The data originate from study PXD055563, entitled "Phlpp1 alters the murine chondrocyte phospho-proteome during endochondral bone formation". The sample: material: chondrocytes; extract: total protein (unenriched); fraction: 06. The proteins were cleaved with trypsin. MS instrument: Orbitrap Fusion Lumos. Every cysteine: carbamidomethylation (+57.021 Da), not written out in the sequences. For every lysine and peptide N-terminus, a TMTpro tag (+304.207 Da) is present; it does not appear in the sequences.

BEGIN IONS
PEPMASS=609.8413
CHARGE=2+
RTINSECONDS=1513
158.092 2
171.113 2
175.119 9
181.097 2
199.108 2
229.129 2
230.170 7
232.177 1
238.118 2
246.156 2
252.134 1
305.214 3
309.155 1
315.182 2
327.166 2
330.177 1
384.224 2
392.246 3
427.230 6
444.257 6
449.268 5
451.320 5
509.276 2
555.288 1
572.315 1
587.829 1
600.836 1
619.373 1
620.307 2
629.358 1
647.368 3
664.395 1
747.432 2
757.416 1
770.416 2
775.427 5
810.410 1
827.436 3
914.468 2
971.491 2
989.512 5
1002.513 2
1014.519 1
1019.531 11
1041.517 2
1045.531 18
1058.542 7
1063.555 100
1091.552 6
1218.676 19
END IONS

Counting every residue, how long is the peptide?
It has 9 residues.

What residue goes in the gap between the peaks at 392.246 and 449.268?
The distance between the peaks is 57.022, which fits the residue mass of glycine (G), 57.021.

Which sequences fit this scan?
SGPTQPTAR (confident)

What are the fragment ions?
y1-NH3 (158.09), y1 (175.12), y2-NH3 (229.13), y2 (246.16), cleaved tag (305.21), int(PTQ-H2O) (309.16), int(PTQ) (327.17), y3-NH3 (330.18), b1 (392.25), y4-NH3 (427.23), y4 (444.26), b2 (449.27), y5-NH3 (555.29), y5 (572.32), precursor-H2O++ (600.84), a4 (619.37), b4-H2O (629.36), b4 (647.37), a5 (747.43), b5-H2O (757.42), y7 (770.42), b5 (775.43), y8-NH3 (810.41), y8 (827.44), precursor (1218.68)

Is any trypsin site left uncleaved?
Zero.

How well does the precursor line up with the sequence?
Calc. m/z 609.8417, error -0.7 ppm.

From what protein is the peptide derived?
Microtubule-associated protein 1S (Map1s, Q8C052), residues 507 to 515.